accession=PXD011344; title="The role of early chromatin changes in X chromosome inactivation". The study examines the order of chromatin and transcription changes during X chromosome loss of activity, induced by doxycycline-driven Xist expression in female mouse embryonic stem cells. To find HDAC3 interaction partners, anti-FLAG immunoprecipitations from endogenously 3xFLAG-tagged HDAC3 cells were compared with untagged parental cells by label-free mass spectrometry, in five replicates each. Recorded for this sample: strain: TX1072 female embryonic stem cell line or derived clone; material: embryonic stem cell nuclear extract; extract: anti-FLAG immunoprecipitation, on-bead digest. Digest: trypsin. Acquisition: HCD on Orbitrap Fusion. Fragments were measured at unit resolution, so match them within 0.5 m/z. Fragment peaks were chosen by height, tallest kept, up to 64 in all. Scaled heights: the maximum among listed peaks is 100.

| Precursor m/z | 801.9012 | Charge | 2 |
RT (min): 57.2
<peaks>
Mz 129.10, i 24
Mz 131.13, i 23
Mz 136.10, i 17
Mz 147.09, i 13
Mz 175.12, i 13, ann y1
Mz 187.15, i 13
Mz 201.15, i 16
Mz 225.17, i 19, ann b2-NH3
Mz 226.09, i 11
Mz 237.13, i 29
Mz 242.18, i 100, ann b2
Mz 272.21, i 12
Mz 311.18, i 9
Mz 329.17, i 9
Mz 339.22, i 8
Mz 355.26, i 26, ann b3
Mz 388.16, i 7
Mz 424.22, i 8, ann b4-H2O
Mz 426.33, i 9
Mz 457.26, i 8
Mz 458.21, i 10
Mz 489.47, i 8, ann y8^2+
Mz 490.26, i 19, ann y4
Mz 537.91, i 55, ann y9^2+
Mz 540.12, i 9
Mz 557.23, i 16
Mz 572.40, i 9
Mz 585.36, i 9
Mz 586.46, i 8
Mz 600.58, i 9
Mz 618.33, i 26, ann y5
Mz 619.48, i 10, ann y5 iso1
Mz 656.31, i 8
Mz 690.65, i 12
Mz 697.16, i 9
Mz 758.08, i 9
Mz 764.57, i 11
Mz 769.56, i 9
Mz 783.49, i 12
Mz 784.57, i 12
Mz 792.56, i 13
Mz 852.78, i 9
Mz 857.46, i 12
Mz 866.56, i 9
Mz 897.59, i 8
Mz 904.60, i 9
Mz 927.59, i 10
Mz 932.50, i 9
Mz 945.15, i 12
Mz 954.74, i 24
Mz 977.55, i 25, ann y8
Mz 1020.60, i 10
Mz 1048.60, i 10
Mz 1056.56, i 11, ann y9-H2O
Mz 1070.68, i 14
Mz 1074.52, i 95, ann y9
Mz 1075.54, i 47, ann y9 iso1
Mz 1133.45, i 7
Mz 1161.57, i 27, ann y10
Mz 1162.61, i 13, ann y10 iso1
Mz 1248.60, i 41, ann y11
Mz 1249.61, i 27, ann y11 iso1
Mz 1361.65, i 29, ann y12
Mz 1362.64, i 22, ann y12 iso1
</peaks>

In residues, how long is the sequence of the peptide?
A total of 14 residues.

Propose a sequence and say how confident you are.
LQISSPPFDQPMSR (prob. 99%)

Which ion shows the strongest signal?
The signal at m/z 242.18 is annotated b2: the first 2 residues (LQ), charge 1+.

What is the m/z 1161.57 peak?
The identity of the m/z 1161.57 peak is y10: the last 10 residues (SPPFDQPMSR), charge 1+.